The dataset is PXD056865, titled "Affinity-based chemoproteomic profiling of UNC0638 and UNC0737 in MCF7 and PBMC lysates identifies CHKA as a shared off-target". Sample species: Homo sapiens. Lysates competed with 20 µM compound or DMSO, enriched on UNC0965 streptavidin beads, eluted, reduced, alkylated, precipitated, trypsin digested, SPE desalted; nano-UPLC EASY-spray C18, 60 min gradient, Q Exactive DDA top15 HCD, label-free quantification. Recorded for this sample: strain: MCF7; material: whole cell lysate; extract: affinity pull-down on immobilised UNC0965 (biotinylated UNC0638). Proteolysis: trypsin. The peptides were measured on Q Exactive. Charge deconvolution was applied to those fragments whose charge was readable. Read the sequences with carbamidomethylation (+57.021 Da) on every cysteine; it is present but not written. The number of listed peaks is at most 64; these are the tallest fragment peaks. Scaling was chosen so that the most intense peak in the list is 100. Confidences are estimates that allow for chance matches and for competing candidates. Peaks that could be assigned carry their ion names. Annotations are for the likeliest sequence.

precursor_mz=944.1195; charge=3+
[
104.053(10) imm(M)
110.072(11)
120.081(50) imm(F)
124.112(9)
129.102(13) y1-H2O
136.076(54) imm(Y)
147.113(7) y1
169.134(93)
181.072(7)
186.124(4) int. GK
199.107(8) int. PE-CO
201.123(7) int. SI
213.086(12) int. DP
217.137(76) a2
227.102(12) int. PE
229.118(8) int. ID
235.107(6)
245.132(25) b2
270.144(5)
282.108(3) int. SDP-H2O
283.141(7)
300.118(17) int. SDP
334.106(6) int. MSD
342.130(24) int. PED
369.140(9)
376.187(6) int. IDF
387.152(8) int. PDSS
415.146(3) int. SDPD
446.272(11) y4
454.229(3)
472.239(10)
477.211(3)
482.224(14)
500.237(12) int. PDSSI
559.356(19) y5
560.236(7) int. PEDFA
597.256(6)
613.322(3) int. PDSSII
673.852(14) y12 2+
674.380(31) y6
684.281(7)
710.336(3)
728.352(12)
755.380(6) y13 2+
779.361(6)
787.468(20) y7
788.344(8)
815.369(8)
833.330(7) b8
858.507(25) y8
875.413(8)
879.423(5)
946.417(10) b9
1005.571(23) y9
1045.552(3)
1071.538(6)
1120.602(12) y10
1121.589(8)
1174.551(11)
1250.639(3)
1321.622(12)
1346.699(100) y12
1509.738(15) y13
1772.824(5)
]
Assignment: LMSDPDSSIIDFYPEDFAIDLNGKK, 0.99
Formula: C127H192N28O43S
Monoisotopic mass: 2829.3419 Da
Bonds covered: 13 of 24
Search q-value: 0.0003
Protein match: 5'-3' exoribonuclease 2 (XRN2, Q9H0D6)
Protein positions: 617-641